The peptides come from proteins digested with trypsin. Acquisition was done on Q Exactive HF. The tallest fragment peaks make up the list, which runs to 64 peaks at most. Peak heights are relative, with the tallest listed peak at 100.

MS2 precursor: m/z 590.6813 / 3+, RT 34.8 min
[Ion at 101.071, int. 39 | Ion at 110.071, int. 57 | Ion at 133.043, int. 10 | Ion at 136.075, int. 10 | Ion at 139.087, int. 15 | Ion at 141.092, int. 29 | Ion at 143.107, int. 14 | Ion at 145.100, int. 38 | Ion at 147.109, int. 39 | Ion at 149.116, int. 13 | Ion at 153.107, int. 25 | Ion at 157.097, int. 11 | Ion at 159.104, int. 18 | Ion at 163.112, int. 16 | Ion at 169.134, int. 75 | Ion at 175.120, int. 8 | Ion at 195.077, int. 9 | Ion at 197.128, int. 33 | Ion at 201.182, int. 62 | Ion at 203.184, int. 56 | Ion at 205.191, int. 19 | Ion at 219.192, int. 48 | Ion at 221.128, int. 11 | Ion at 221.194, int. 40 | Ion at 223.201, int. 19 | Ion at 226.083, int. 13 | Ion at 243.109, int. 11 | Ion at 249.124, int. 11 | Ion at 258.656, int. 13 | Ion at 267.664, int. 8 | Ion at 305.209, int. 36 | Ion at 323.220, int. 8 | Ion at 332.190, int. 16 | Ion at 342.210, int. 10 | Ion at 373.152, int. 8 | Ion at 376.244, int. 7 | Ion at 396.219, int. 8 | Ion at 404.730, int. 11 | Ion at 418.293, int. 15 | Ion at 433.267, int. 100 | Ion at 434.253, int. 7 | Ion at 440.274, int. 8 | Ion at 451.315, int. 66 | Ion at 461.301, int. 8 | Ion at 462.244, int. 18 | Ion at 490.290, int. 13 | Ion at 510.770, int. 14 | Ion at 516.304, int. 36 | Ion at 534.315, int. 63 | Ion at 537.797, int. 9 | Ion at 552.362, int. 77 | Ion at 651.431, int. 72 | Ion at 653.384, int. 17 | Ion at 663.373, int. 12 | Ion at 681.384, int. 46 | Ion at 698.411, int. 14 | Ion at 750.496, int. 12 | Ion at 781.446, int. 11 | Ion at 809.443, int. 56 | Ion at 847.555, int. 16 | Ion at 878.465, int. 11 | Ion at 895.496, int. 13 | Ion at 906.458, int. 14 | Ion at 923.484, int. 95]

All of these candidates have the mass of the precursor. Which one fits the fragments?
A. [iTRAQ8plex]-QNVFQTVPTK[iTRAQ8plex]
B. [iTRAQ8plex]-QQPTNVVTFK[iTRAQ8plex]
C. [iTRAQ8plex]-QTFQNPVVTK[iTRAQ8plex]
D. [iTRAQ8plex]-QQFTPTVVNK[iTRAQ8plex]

Which one? C, [iTRAQ8plex]-QTFQNPVVTK[iTRAQ8plex].

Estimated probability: 99%
Peak labels:
y1	451.315
y2	552.362
y3	651.431
y4	750.496
y5	847.555
b1	433.267
b2	534.315
b3	681.384
b4	809.443
b5	923.484
b2-H2O	516.304
b3-H2O	663.373
b5-NH3	906.458
a3	653.384
a4	781.446
internal-PV-CO	169.134
internal-PV	197.128
internal-TF-CO	221.128
internal-QN	243.109
internal-TF	249.124
imm Q	101.071
intact tag	305.209